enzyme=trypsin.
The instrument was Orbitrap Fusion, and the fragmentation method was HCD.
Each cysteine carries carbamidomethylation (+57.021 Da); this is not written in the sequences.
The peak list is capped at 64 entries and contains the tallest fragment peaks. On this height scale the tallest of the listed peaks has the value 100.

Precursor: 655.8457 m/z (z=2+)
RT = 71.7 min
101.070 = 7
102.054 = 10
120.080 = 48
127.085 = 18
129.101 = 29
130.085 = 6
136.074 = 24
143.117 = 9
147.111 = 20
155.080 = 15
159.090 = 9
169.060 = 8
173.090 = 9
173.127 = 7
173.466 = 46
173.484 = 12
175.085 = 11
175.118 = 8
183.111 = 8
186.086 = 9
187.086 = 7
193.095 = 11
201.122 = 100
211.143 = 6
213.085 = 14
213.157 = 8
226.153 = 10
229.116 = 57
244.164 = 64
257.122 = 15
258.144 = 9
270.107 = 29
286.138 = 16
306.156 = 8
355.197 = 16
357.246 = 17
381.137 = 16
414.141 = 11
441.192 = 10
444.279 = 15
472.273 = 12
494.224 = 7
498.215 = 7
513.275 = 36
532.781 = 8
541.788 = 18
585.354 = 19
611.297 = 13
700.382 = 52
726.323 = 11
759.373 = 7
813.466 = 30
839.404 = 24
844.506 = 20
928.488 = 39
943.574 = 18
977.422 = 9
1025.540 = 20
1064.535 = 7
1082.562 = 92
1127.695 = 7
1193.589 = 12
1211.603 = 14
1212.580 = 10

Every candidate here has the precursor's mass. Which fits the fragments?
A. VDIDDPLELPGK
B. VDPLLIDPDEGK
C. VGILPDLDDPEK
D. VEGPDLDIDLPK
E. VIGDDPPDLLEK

The peptide is VEGPDLDIDLPK (D).

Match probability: 99%
Fragment annotation: immonium E = 102.054 | int. GP-CO = 127.085 | y1-H2O = 129.101 | y1-NH3 = 130.085 | y1 = 147.111 | int. GP = 155.080 | a2 = 201.122 | int. LP = 211.143 | int. PD = 213.085 | y2-H2O = 226.153 | b2 = 229.116 | y2 = 244.164 | a3 = 258.144 | int. GPD = 270.107 | b3 = 286.138 | y3 = 357.246 | int. PDLD = 441.192 | y4 = 472.273 | b5 = 498.215 | y9++ = 513.275 | y10-H2O++ = 532.781 | y10++ = 541.788 | y5 = 585.354 | b6 = 611.297 | y6 = 700.382 | b7 = 726.323 | y7 = 813.466 | b8 = 839.404 | y8 = 928.488 | y9 = 1025.540 | y10 = 1082.562 | y11-H2O = 1193.589 | y11 = 1211.603